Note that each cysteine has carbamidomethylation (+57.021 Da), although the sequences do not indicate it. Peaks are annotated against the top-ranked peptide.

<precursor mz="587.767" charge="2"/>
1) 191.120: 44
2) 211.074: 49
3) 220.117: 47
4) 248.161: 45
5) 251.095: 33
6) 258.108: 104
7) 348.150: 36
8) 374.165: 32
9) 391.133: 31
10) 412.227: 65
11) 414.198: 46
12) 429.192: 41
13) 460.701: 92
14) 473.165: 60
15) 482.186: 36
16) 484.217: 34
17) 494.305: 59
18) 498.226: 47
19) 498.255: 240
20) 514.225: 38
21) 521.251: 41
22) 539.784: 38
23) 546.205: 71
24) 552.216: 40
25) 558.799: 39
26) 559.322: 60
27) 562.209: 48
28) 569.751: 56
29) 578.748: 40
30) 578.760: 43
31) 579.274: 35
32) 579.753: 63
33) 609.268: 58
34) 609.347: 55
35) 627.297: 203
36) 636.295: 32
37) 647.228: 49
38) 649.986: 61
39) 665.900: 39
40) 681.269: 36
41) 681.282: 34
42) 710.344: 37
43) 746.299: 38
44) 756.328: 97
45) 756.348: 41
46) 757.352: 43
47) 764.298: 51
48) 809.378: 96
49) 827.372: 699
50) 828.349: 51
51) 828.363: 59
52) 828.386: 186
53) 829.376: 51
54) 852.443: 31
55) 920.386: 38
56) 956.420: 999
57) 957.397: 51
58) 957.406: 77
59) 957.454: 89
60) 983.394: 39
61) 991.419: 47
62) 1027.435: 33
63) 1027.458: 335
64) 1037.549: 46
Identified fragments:
* 191.120 = a2
* 248.161 = y2
* 348.150 = b3
* 414.198 = y7++
* 498.255 = y4
* 514.225 = y9++
* 578.760 = parent-H2O++
* 627.297 = y5
* 746.299 = b7-H2O
* 756.348 = y6
* 764.298 = b7
* 809.378 = y7-H2O
* 827.372 = y7
* 956.420 = y8
* 1027.458 = y9
Best hit: FAEAEESYTK
Probability: 99%
Alternative assignments: none in contention
Modified residues: none
Chemical formula: C52H75N11O20
Calculated monoisotopic mass: 1173.5190 Da
Matched intensity: 53%
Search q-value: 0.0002
Taxon: Candidatus Lokiarchaeum
Precursor neutral mass: 1173.519 Da
Residues whose order the peaks leave open: T9-K10

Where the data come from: The biological material was derived from Candidatus Lokiarchaeum ossiferum. Mild formaldehyde crosslinking, detergent lysis, anti-Lokiactin or IgG magnetic-bead IP; on-bead LysC/trypsin digestion, C18 StageTips; nanoLC (Aurora C18, 60 min gradient) on timsTOF HT in DDA-PASEF mode; FragPipe label-free quantification. Recorded for this sample: material: formaldehyde-crosslinked cell lysate; treatment: anti-Lokiactin antibody pull-down; extract: immunoprecipitation, on-bead digest. The peptides result from digestion with trypsin. The instrument was timsTOF HT.